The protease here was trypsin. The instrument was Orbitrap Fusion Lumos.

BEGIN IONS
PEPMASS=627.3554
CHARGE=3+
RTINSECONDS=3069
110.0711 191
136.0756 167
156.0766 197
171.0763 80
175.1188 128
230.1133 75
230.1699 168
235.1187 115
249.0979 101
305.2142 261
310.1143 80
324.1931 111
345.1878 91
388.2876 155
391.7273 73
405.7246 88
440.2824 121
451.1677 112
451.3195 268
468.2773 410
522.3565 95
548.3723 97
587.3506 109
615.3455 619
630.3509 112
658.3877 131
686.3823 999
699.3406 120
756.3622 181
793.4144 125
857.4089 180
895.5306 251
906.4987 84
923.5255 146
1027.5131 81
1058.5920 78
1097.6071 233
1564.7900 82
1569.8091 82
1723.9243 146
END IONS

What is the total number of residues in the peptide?
Residue count: 11.

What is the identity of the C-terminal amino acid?
Lysine, i.e. K.

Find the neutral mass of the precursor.
The expression (m/z − 1.00728) × 3 evaluates to 1879.044 Da.

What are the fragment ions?
451.3195 is y1 +K(tmtpro) | 522.3565 is y2 +A | 324.1931 is b3 2+ +(tmtpro)-RGE | 405.7246 is b4 2+ +Y | 923.5255 is b5 +I | 630.3509 is b3-NH3 | 793.4144 is b4-NH3 | 906.4987 is b5-NH3 | 895.5306 is a5 | 136.0756 is Imm-Y | 305.2142 is whole tag

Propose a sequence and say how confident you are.
(tmtpro)-RGEYIYTGNAK(tmtpro)
Conf.: 0.99
Other contenders: -

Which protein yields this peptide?
Retinoblastoma-binding protein 5 (Rbbp5, Q8BX09), residues 162 to 172.

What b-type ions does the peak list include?
b3, b4 and b5.

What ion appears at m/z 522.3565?
m/z 522.3565 corresponds to y2, i.e. the last 2 residues (AK), charge 1+.

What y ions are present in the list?
y1 and y2.